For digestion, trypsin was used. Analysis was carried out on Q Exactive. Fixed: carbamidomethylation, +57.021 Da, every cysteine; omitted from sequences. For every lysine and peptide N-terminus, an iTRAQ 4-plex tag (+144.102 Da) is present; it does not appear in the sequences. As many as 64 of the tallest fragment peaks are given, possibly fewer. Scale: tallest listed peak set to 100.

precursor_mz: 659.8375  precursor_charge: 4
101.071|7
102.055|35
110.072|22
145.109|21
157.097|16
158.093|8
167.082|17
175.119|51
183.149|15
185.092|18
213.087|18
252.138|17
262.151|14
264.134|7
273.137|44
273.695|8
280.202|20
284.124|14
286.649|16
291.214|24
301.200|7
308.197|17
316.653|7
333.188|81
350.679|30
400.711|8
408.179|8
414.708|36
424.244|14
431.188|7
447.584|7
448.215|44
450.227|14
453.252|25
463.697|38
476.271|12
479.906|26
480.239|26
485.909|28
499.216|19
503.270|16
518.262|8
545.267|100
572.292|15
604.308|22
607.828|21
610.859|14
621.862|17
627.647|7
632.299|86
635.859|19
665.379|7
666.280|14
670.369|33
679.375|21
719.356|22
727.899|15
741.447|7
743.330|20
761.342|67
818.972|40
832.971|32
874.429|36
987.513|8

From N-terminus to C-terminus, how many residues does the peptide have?
A total of 21 residues.

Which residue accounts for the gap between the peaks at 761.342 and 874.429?
Gap of 113.087 observed, consistent with residue mass 113.084 for leucine or isoleucine (L/I).

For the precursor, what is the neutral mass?
It comes to 2635.321 Da, via (m/z − 1.00728) × 4.

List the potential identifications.
RSDS(ph)QQAVKSPPLLESPDASR (99%)

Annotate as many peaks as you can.
545.267 (y5) | 632.299 (y6) | 333.188 (y3) | 761.342 (y7) | 175.119 (y1) | 273.137 (y5^2+) | 448.215 (y4) | 463.697 (b6^2+) | 874.429 (y8) | 414.708 (b6-98^2+) | 102.055 (imm(E)) | 832.971 (b13-98^2+) | 350.679 (b5-98^2+) | 485.909 (b10^3+) | 719.356 (b10-18^2+) | 145.109 (intact tag) | 679.375 (b10-98^2+) | 743.330 (y7-18) | 499.216 (b7^2+) | 635.859 (b9-98^2+) | 185.092 (internal SP) | 213.087 (internal PD) | 308.197 (internal PPL) | 252.138 (b3^2+) | 167.082 (internal SP-18) | 286.649 (b4-98^2+) | 503.270 (b3) | 157.097 (internal SP-28) | 572.292 (b4-98) | 727.899 (b11-98^2+) | 262.151 (y2) | 284.124 (internal PDA) | 450.227 (b7-98^2+) | 518.262 (b11^3+) | 158.093 (y1-17) | 987.513 (y9) | 431.188 (y4-17) | 316.653 (y6^2+) | 101.071 (imm(Q)) | 264.134 (y5-18^2+)